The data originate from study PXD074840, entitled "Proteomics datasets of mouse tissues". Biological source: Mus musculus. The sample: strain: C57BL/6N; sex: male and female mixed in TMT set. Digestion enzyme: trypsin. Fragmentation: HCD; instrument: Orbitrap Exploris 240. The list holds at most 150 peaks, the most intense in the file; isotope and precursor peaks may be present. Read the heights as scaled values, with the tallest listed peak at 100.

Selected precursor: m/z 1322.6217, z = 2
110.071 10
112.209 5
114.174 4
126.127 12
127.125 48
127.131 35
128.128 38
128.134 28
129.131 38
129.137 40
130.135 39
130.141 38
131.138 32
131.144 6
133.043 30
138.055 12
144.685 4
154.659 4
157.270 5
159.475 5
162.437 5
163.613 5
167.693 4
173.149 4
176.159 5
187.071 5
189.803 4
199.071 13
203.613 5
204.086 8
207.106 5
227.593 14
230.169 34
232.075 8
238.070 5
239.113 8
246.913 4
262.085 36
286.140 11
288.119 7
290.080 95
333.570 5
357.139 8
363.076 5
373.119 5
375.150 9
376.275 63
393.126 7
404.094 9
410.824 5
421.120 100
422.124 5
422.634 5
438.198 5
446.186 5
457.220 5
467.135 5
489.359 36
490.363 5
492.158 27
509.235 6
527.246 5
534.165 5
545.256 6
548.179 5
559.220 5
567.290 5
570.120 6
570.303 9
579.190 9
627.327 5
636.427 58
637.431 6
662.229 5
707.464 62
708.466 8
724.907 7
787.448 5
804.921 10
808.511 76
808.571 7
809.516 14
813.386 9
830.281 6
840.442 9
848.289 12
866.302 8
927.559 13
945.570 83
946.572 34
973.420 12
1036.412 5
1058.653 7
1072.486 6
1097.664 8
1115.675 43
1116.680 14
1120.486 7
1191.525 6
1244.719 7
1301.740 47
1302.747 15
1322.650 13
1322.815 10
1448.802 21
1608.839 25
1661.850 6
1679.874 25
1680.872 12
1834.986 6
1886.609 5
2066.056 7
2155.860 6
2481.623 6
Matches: {"C(+57.02)EMASTGEVAC(+57.02)FGEGIHTAFLK(+229.16)": "confident"}
PTMs: carbamidomethylation on C1, carbamidomethylation on C11 and a TMT 6/10/11-plex tag on K22
Formula: C111[13C]4H179N28[15N]O36S3
Calculated mass: 2643.2334 Da
Mass error: -1.7 ppm
Matched intensity: 82%
Bond coverage: 18 of 21
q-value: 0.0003
Protein match: Carbamoyl-phosphate synthase [ammonia], mitochondrial (Cps1, Q8C196)
Location: 1327-1348
Observed mass: 2643.229 Da
Peak labels: {"110.071": "imm(H)", "126.127": "reporter ion", "127.125": "reporter ion", "127.131": "reporter ion", "128.128": "reporter ion", "128.134": "reporter ion", "129.131": "reporter ion", "129.137": "reporter ion", "130.135": "reporter ion", "130.141": "reporter ion", "131.138": "reporter ion", "131.144": "reporter ion", "133.043": "a1", "187.071": "int GE", "230.169": "cleaved tag", "232.075": "int AC(+57.02)", "239.113": "int HT", "262.085": "a2", "286.140": "int GEV", "288.119": "int TGE", "290.080": "b2", "375.150": "int STGE", "376.275": "y1", "393.126": "a3", "421.120": "b3", "422.124": "b3 iso1", "457.220": "int HTAF", "489.359": "y2", "490.363": "y2 iso1", "492.158": "b4", "579.190": "b5", "636.427": "y3", "637.431": "y3 iso1", "662.229": "b6-H2O", "707.464": "y4", "708.466": "y4 iso1", "724.907": "y11^2+", "804.921": "y12^2+", "808.511": "y5", "809.516": "y5 iso1", "840.442": "y13^2+", "848.289": "b8-H2O", "866.302": "b8", "927.559": "y6-H2O", "945.570": "y6", "946.572": "y6 iso1", "1036.412": "b10", "1058.653": "y7", "1097.664": "y8-H2O", "1115.675": "y8", "1116.680": "y8 iso1", "1244.719": "y9", "1301.740": "y10", "1302.747": "y10 iso1", "1448.802": "y11", "1608.839": "y12", "1661.850": "y13-H2O", "1679.874": "y13", "1680.872": "y13 iso1", "2066.056": "y17"}